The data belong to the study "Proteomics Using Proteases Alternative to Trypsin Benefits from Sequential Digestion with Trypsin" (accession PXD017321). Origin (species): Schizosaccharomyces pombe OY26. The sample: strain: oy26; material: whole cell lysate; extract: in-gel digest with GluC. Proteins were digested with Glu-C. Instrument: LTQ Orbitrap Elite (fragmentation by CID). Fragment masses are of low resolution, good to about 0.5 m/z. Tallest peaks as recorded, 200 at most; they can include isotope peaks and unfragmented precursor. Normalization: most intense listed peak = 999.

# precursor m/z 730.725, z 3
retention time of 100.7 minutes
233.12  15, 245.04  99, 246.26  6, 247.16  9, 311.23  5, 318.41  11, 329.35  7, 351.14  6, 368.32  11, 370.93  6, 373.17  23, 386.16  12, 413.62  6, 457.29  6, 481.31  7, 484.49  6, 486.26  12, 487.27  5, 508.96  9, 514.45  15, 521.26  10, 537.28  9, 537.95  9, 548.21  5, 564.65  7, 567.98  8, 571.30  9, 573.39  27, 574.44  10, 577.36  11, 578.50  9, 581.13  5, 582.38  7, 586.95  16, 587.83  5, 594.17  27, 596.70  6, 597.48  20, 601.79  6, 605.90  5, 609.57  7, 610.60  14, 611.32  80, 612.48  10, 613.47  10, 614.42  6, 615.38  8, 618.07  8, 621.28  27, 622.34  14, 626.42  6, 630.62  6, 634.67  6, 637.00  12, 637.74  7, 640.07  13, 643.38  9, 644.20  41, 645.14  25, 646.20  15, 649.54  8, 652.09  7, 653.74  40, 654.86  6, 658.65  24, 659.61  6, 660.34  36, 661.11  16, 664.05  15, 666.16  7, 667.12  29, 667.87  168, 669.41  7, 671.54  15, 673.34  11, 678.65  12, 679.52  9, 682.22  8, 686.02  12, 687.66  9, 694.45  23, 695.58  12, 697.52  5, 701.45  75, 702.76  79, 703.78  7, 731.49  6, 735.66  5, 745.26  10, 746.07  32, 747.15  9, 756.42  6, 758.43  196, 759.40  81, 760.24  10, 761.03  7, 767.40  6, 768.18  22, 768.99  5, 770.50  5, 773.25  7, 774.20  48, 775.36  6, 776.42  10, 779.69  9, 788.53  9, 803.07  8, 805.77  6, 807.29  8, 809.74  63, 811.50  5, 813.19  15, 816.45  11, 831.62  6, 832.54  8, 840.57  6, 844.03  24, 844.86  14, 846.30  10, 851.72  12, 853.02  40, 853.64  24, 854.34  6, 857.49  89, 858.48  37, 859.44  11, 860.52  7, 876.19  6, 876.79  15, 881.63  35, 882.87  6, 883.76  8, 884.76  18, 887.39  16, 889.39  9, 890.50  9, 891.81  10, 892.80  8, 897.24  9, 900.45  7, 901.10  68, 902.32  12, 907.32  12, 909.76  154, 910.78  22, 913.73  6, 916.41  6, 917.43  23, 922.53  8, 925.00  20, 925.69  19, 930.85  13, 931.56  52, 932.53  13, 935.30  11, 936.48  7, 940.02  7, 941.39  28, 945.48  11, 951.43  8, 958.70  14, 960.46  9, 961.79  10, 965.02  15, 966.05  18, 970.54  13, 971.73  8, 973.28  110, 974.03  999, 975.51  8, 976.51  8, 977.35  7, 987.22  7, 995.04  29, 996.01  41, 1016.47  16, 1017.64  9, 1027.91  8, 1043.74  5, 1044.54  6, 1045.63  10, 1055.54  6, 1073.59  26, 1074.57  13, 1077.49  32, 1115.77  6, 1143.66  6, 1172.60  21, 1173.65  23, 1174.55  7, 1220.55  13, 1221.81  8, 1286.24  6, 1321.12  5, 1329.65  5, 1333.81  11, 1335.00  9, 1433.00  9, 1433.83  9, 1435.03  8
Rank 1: FLKFHDIDGFLVGGASLKPE (confidence 99%)
Modified residues: none; Monoisotopic mass: 2189.1521 Da; Bond coverage: 9 of 19; Species: Schizosaccharomyces pombe; Observed mass: 2189.153 Da
Peak identities:
- 245.04: y2
- 373.17: y3
- 573.39: y5
- 574.44: y5 isotope
- 701.45: y7
- 758.43: y8
- 774.20: b14++
- 809.74: b15++
- 844.03: b16-H2O++
- 853.02: b16++
- 857.49: y9
- 858.48: y9 isotope
- 909.76: b17++
- 974.03: b18++
- 1073.59: b9
- 1074.57: b9 isotope